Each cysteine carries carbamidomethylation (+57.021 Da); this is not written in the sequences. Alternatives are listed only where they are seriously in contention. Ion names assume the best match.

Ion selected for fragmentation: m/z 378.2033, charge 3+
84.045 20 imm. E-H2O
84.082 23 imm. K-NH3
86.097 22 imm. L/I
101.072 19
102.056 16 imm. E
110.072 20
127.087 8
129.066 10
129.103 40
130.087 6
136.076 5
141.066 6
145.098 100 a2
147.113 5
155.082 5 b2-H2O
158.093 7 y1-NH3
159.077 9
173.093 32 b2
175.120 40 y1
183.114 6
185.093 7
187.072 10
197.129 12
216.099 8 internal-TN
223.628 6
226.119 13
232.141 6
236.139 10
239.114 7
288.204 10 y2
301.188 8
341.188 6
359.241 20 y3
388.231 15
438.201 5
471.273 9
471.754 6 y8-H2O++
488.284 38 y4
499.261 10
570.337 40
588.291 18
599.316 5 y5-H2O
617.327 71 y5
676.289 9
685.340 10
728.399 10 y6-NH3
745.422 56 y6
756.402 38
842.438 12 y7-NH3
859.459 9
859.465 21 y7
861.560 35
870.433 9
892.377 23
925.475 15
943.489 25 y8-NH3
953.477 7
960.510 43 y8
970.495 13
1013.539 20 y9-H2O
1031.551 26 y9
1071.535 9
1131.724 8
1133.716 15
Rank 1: TATNKEEAIR
Confidence: 0.99
Alternatives: n/a
Modified residues: none
Calculated mass: 1131.5884 Da
Precursor error: -0.3 ppm
Precursor neutral mass: 1131.588 Da
Order taken from the database: none

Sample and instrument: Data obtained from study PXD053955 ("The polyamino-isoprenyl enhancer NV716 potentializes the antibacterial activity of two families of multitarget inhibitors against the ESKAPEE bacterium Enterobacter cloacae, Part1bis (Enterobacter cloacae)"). Organism: Enterobacter cloacae. Recorded for this sample: strain: ATCC 23355; material: cell lysate; extract: streptavidin enrichment of click-labelled proteins. The digest was prepared with trypsin. The instrument was Q Exactive Plus. These are deconvoluted peaks, so an ion of higher charge, the precursor included, can appear at its 1+ m/z.